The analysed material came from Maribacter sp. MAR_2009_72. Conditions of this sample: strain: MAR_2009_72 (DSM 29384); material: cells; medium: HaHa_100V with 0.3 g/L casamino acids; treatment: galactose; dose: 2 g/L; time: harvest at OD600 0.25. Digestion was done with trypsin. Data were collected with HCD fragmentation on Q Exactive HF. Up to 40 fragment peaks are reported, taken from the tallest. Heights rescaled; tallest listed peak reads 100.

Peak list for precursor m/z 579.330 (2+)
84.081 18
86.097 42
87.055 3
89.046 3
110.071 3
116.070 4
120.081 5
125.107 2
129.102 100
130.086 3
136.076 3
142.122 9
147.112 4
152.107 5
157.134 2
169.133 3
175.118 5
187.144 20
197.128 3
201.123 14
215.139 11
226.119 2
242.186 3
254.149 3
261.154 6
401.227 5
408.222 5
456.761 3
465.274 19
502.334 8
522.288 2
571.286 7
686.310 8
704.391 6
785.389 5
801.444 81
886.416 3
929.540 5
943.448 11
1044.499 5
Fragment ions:
y1+	175.12
y4+	502.33
y6+	704.39
y7+	801.44
y7++	401.23
y8+	929.54
y8++	465.27
y8-NH3++	456.76
a2+	201.12
internal-IT-CO	187.14
internal-IT-H2O	197.13
internal-IT	215.14
internal-IK	242.19
immonium K-NH3	84.08
immonium L/I	86.10
Peptide candidates:
  DIKPSDIITR (0.99)
Share of listed intensity explained: 54% | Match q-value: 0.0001 | Neutral mass: 1156.645 Da